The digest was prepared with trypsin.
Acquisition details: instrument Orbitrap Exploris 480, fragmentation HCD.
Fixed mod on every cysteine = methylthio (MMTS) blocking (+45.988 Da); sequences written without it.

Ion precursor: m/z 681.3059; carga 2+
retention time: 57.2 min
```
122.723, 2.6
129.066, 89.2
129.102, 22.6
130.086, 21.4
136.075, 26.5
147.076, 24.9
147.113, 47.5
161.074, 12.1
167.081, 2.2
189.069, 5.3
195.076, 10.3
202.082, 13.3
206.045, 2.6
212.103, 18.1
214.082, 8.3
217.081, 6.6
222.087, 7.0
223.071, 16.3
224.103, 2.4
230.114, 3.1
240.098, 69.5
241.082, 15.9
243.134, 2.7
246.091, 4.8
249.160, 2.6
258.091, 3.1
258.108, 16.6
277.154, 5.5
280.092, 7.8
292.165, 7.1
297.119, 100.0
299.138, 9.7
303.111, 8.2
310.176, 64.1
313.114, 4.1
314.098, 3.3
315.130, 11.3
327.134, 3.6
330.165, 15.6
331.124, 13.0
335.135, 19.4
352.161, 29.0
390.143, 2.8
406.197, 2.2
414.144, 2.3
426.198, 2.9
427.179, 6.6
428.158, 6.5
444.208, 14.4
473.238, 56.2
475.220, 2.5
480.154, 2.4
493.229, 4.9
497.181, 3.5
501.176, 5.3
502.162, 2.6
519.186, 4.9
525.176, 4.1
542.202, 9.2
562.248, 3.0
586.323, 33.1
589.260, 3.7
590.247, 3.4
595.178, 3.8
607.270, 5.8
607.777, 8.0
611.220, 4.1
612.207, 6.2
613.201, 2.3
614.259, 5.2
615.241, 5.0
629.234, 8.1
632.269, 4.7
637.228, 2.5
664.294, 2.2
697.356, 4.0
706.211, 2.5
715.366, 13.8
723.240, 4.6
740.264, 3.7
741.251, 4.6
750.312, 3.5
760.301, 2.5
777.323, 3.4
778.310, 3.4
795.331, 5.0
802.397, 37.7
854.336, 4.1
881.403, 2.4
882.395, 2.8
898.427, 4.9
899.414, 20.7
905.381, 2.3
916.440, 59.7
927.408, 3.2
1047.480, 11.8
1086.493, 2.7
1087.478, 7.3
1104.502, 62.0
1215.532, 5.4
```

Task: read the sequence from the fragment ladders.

Given a precursor m/z of 681.3059 and a charge of 2+, the neutral mass equals 1360.597 Da.

y ladder (C-terminus first), start = water + proton (19.018):
y1 147.113: +128.095 = K
y2 310.176: +163.063 = Y
y3 473.238: +163.062 = Y
y4 586.323: +113.085 = L/I
y5 715.366: +129.043 = E
y6 802.397: +87.031 = S
y7 916.440: +114.043 = N
y8 1047.480: +131.040 = M
y9 1104.502: +57.022 = G
From the last y ion to the intact peptide (MH+): 257.10 = a gap that could be A + W, or E + Q

The b series is read from the N-terminus and starts from a proton (1.007):
b2 258.108: +257.101 = a gap that could be A + W, or E + Q
b3 315.130: +57.022 = G

Result: <gap 257.101>GMNSELYYK, incomplete where a mass is shown. Mass does not tell L from I, so L stands for either.

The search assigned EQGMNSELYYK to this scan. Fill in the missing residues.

257.101 = EQ (calculated 257.101)
Peptide mass: 1360.597 Da (calculated).

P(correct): 99%
Identified fragments: 129.102 = y1-H2O; 130.086 = y1-NH3; 136.075 = immonium Y; 147.113 = y1; 161.074 = int GM-CO; 189.069 = int GM; 202.082 = int NS; 217.081 = int SE; 230.114 = a2; 240.098 = b2-H2O; 241.082 = b2-NH3; 243.134 = int EL; 246.091 = int MN; 249.160 = int LY-CO; 258.108 = b2; 277.154 = int LY; 292.165 = y2-H2O; 297.119 = b3-H2O; 299.138 = int YY-CO; 303.111 = int GMN; 310.176 = y2; 313.114 = int NSE-H2O; 315.130 = b3; 327.134 = int YY; 330.165 = int SEL; 331.124 = int NSE; 390.143 = int GMNS; 406.197 = int ELY; 428.158 = b4-H2O; 444.208 = int NSEL; 473.238 = y3; 493.229 = int SELY; 542.202 = b5-H2O; 586.323 = y4; 607.777 = y10-H2O^2; 629.234 = b6-H2O; 697.356 = y5-H2O; 715.366 = y5; 802.397 = y6; 898.427 = y7-H2O; 899.414 = y7-NH3; 916.440 = y7; 1047.480 = y8; 1086.493 = y9-H2O; 1087.478 = y9-NH3; 1104.502 = y9; 1215.532 = y10-NH3